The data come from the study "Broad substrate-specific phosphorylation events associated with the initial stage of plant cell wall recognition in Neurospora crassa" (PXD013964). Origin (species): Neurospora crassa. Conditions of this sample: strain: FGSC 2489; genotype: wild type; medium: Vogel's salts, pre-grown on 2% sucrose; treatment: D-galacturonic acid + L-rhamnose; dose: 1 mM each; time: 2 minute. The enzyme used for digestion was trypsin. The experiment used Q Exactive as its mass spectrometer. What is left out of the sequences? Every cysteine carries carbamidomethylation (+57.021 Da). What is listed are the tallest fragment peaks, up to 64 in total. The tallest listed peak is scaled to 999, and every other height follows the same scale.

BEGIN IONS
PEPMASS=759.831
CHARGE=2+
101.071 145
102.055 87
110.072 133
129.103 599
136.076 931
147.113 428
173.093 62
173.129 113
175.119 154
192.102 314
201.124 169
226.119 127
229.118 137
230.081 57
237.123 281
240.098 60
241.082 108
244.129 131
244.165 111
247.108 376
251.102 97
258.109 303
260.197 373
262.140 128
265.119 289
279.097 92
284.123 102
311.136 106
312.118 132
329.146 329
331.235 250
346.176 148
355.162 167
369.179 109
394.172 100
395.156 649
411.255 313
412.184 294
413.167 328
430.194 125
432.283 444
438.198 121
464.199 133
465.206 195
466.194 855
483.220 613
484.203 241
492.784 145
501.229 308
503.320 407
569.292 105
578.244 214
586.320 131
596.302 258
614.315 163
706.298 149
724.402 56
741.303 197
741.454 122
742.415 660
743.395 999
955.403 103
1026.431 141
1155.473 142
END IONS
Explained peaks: y1 = 147.113, y2 = 262.140, y4 = 464.199, y5 = 578.244, y6 = 741.303, y8 = 955.403, y9 = 1026.431, y10 = 1155.473, b2 = 265.119, y1-H2O = 129.103, y2-H2O = 244.129, b2-H2O = 247.108, b3-H2O = 346.176, a2 = 237.123, imm E = 102.055, imm Y = 136.076
Proposed peptide: YTVEADVYNSDDK
Confidence: 0.99
Modified residues: none
Formula: C65H95N15O27
Monoisotopic mass: 1517.6522 Da
Intensity explained: 27%
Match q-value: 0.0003
From protein: Phosphatidylglycerol/phosphatidylinositol transfer protein (npc-2, Q7RZ85)
Residues: 143-155
Organism: Neurospora crassa
Precursor neutral mass: 1517.647 Da
Stretches of unproven order: Y1-T2, D6-V7, S10-D11